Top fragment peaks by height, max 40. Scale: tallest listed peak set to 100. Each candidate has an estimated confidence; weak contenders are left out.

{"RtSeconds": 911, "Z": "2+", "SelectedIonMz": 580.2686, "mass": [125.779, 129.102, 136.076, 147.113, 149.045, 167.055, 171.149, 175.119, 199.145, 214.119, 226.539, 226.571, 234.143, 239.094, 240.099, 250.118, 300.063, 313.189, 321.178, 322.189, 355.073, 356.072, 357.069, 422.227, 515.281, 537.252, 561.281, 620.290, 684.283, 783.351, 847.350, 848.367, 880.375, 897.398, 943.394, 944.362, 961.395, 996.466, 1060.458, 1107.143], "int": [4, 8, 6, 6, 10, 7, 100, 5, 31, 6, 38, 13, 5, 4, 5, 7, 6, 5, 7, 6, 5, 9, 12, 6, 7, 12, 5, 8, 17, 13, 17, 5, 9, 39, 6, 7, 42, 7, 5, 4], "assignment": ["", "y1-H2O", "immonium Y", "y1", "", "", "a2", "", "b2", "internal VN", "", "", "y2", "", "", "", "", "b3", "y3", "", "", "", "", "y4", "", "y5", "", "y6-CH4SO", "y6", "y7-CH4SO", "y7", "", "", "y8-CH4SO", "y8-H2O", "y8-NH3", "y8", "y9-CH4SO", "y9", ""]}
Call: VVNYM[Oxidation]DTSSK
Probability correct: 99%
Lower-ranked matches: nothing close
Modifications: oxidation on M5
Elemental formula: C48H78N12O19S
Monoisotopic mass: 1158.5227 Da
Precursor error: -0.0 ppm
Cleavages seen: 9 of 9
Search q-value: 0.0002
Observed mass: 1158.523 Da

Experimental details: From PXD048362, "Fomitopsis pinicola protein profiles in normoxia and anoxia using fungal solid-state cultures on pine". organism=Fomitopsis pinicola. Enzyme: trypsin. Data acquired on Orbitrap Exploris 480.